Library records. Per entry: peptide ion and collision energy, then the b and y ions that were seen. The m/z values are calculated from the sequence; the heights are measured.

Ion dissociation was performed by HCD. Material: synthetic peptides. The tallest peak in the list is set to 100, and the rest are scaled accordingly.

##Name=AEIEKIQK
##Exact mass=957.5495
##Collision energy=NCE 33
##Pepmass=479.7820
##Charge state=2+
147.113 100 <y1>
201.087 44 <b2>
275.171 14 <y2>
314.171 6 <b3>
379.742 13 <y6(2+)>
388.255 17 <y3>
516.350 25 <y4>
571.309 11 <b5>
645.393 82 <y5>
684.393 12 <b6>
758.477 40 <y6>
812.451 13 <b7>
$$$$

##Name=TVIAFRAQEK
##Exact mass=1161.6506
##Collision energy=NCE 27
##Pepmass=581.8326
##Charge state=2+
147.113 14 <y1>
201.123 58 <b2>
276.155 7 <y2>
314.207 13 <b3>
385.245 3 <b4>
425.233 4 <y7(2+)>
475.251 5 <y4>
481.775 100 <y8(2+)>
531.309 14 <y9(2+)>
631.352 5 <y5>
688.414 5 <b6>
778.421 20 <y6>
849.458 55 <y7>
887.510 14 <b8>
962.542 81 <y8>
1016.552 21 <b9>
$$$$

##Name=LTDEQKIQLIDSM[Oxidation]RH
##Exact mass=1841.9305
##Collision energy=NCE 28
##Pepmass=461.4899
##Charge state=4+
156.077 24 <y1>
215.139 40 <b2>
273.626 29 <y4(2+)>
312.178 2 <y2>
330.166 2 <b3>
331.140 15 <y5(2+)>
358.185 2 <b6(2+)>
387.682 23 <y6(2+)>
414.727 2 <b7(2+)>
419.564 3 <y10(3+)>
444.224 14 <y7(2+)>
459.213 7 <y3>
462.250 7 <y11(3+)>
478.756 10 <b8(2+)>
505.265 11 <y12(3+)>
508.253 12 <y8(2+)>
543.607 94 <y13(3+)>
546.245 31 <y4>
564.795 15 <y9(2+)>
577.289 100 <y14(3+)>
587.267 2 <b5>
628.843 21 <y10(2+)>
661.272 92 <y5>
692.872 18 <y11(2+)>
715.362 8 <b6>
757.393 23 <y12(2+)>
774.356 28 <y6>
814.907 12 <y13(2+)>
828.446 2 <b7>
844.438 4 <b14(2+)>
887.440 11 <y7>
956.505 11 <b8>
1015.499 3 <y8>
1069.589 1 <b9>
1128.583 2 <y9>
$$$$

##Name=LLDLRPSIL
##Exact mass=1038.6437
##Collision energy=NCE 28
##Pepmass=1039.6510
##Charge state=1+
342.202 2 <b3>
429.271 5 <y4>
585.372 3 <y5>
611.388 14 <b5>
698.456 100 <y6>
813.483 2 <y7>
908.556 7 <b8>
926.567 8 <y8>
$$$$

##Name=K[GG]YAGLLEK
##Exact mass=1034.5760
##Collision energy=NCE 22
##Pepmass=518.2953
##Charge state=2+
147.113 30 <y1>
276.155 21 <y2>
389.239 16 <y3>
406.208 37 <b2>
477.246 20 <b3>
559.345 32 <y5>
630.382 100 <y6>
647.351 17 <b5>
760.435 26 <b6>
793.445 25 <y7>
889.478 33 <b7>
$$$$

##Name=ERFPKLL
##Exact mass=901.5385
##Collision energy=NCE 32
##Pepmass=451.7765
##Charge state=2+
132.102 12 <y1>
245.186 22 <y2>
286.151 15 <b2>
329.687 3 <b5(2+)>
373.281 3 <y3>
386.229 56 <b6(2+)>
433.219 34 <b3>
530.272 3 <b4>
658.367 100 <b5>
771.451 10 <b6>
$$$$

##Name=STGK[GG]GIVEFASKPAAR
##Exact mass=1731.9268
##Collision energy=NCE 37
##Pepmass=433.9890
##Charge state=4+
175.119 13 <y1>
189.087 10 <b2>
207.627 5 <y4(2+)>
246.156 2 <y2>
271.674 3 <y5(2+)>
315.190 4 <y6(2+)>
317.193 6 <y3>
326.179 2 <y9(3+)>
350.709 14 <y7(2+)>
414.246 100 <y4>
424.243 16 <y8(2+)>
488.246 2 <b4>
488.764 8 <y9(2+)>
520.279 1 <b15(3+)>
538.298 6 <y10(2+)>
542.341 16 <y5>
545.268 3 <b5>
623.351 3 <y12(2+)>
629.373 39 <y6>
658.352 5 <b6>
700.410 33 <y7>
847.478 18 <y8>
976.521 11 <y9>
1075.589 4 <y10>
$$$$

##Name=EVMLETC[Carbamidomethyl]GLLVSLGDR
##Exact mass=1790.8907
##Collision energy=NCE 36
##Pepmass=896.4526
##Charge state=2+
175.119 60 <y1>
229.118 100 <b2>
347.167 21 <y3>
360.159 32 <b3>
460.251 18 <y4>
473.243 7 <b4>
547.283 83 <y5>
646.352 45 <y6>
759.436 69 <y7>
872.520 16 <y8>
929.541 76 <y9>
1089.572 66 <y10>
1190.620 95 <y11>
1319.662 70 <y12>
1432.746 23 <y13>
$$$$

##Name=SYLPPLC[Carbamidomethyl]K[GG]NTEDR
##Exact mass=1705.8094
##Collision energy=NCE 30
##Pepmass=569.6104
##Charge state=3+
175.119 4 <y1>
251.103 23 <b2>
290.146 3 <y2>
364.187 2 <b3>
419.188 1 <y3>
520.236 2 <y4>
575.269 1 <y8(2+)>
623.796 22 <y9(2+)>
634.279 1 <y5>
672.322 100 <y10(2+)>
728.864 5 <y11(2+)>
876.417 2 <y6>
1036.448 3 <y7>
1149.532 1 <y8>
1246.584 4 <y9>
$$$$

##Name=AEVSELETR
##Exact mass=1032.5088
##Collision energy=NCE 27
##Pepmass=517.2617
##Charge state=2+
175.119 2 <y1>
201.087 71 <b2>
276.167 8 <y2>
300.155 12 <b3>
387.187 4 <b4>
405.209 10 <y3>
417.222 7 <y7(2+)>
518.293 21 <y4>
629.314 3 <b6>
647.336 21 <y5>
734.368 100 <y6>
833.436 69 <y7>
$$$$

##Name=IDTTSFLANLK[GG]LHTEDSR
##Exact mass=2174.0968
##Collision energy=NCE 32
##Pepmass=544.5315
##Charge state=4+
229.118 32 <b2>
262.151 100 <y2>
330.166 5 <b3>
372.667 7 <y6(2+)>
377.178 8 <y3>
404.883 2 <y9(3+)>
429.209 7 <y7(2+)>
431.214 3 <b4>
442.897 1 <y10(3+)>
466.576 2 <y11(3+)>
504.271 3 <y12(3+)>
506.221 13 <y4>
518.246 5 <b5>
550.278 42 <y8(2+)>
553.293 3 <y13(3+)>
582.304 2 <y14(3+)>
606.820 40 <y9(2+)>
607.268 25 <y5>
615.987 1 <y15(3+)>
663.842 64 <y10(2+)>
665.314 13 <b6>
699.360 99 <y11(2+)>
744.327 47 <y6>
755.902 47 <y12(2+)>
778.398 2 <b7>
829.436 20 <y13(2+)>
857.411 38 <y7>
872.952 25 <y14(2+)>
923.476 6 <y15(2+)>
963.478 1 <b9>
1099.549 12 <y8>
1212.633 3 <y9>
1326.676 3 <y10>
1397.713 2 <y11>
$$$$

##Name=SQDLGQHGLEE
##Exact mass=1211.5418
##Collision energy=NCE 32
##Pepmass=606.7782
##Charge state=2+
148.060 22 <y1>
216.098 84 <b2>
331.125 75 <b3>
584.267 57 <y5>
769.348 49 <y7>
823.369 14 <b8>
882.432 44 <y8>
936.453 18 <b9>
997.458 100 <y9>
1065.496 11 <b10>
$$$$